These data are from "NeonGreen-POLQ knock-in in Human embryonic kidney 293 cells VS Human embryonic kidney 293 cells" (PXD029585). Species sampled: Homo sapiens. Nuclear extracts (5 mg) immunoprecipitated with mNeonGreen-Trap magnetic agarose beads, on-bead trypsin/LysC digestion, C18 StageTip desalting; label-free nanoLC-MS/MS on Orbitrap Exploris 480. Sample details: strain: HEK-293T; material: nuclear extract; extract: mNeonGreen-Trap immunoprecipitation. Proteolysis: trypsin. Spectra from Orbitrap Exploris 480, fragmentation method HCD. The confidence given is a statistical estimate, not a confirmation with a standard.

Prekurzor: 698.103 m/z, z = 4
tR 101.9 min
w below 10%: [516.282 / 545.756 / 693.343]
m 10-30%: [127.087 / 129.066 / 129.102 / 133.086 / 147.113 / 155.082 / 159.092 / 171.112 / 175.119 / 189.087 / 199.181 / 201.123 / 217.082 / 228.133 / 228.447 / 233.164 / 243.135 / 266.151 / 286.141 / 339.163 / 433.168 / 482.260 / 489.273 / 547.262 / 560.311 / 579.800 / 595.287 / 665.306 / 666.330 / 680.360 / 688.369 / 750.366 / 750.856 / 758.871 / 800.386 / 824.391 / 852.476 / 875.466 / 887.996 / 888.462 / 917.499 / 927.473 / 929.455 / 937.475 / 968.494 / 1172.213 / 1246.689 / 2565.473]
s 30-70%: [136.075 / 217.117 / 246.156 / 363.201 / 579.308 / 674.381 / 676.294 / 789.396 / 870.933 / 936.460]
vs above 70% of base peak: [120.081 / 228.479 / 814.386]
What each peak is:
175.119	y1 +R
246.156	y2 +A
547.262	y4 +WD
676.294	y5 +E
789.396	y6 +L
936.460	y7 +F
929.455	b7
665.306	b11^2+
750.366	b13^2+ +LG
814.386	b14^2+ +Q
870.933	b15^2+ +L
927.473	b16^2+ +L
286.141	int GDL
120.081	imm(F)
136.075	imm(Y)
159.092	imm(W)
Proposed sequence: YDIMHLRPMGDLGQLLFLEWDAR (very strong, 99%)
PTMs: none; Elemental formula: C127H193N33O34S2; Calculated mass: 2788.3829 Da; Bond coverage: 11 of 22; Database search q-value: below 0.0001; Protein: NADH dehydrogenase [ubiquinone] 1 alpha subcomplex subunit 9, mitochondrial (NDUFA9, Q16795); Species: Homo sapiens; Order not fixed by the main ion series: Y1-R7, P8-D11, L12-G13, W20-D21